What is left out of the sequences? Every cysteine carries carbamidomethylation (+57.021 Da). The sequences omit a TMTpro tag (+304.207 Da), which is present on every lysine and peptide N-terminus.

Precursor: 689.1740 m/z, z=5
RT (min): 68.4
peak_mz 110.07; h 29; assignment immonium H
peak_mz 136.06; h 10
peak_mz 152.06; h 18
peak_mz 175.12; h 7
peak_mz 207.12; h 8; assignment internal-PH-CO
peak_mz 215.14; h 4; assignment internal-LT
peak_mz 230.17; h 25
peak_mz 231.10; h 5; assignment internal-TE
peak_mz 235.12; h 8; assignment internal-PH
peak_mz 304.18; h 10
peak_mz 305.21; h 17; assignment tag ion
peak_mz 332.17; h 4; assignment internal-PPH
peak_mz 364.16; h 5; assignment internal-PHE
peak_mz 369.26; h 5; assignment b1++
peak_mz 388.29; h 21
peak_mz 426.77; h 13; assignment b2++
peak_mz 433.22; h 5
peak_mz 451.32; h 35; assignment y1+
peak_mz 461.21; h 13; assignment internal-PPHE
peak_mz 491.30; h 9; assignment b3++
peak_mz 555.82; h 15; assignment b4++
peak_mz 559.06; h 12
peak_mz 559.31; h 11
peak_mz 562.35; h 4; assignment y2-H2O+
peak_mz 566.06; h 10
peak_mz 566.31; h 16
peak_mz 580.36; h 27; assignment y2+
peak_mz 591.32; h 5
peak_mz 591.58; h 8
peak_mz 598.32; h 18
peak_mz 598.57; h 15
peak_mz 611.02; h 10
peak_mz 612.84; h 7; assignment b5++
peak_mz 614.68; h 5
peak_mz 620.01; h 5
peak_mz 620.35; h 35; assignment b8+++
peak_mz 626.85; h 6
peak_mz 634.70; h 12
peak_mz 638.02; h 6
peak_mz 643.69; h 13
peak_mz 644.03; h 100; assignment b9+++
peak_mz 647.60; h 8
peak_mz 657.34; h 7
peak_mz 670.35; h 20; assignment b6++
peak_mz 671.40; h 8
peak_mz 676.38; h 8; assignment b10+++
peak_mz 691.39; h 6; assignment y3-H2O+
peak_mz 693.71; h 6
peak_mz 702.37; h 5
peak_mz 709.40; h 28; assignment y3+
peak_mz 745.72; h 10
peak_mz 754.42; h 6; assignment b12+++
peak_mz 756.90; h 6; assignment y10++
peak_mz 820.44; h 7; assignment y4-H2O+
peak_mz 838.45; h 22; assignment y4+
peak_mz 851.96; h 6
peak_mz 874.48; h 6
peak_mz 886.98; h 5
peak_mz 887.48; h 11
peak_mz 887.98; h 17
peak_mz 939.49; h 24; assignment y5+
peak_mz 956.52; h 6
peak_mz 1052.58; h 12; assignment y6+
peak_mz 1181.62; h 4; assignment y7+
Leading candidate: KDEENDSKAPPHELTEEEK [99%]
Modified residues: only the fixed ones
Theoretical neutral mass: 3440.8417 Da
Precursor mass error: -2.4 ppm
Backbone bonds with an ion: 16 of 18
From protein: Cytoplasmic dynein 1 intermediate chain 2 (DYNC1I2, Q13409)
Residues: 195-213
Organism: Homo sapiens
Precursor neutral mass: 3440.834 Da
Stretches of unproven order: S7-K8, P11-H12

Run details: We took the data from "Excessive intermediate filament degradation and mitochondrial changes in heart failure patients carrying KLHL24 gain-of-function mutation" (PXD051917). Biological source: Homo sapiens. Proteins were digested with trypsin. The spectra come from Orbitrap Exploris 480, and fragmentation was by HCD.